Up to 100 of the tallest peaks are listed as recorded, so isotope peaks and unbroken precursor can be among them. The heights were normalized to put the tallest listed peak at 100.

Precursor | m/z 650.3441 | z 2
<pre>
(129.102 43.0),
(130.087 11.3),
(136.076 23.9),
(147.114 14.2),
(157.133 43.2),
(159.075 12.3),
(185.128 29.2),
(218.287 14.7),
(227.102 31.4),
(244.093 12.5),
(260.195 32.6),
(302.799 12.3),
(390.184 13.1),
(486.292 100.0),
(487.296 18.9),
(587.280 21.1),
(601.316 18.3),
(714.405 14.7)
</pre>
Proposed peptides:
- IASANEIDPELK (prob. 50%)
- LASANEIDPELK (prob. 50%)
Observed mass: 1298.674 Da
Fragment matches (top candidate): y1 = 147.114; y2 = 260.195; y4 = 486.292; y5 = 601.316; y6 = 714.405; b2 = 185.128; y1-H2O = 129.102; y1-NH3 = 130.087; a2 = 157.133; int(AS) = 159.075; int(PE) = 227.102; int(NE) = 244.093; y4 M+1 = 487.296

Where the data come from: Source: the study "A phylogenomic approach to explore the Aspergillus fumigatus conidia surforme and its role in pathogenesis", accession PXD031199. Enzymatic digestion was performed using trypsin. For these measurements the instrument was Q Exactive HF.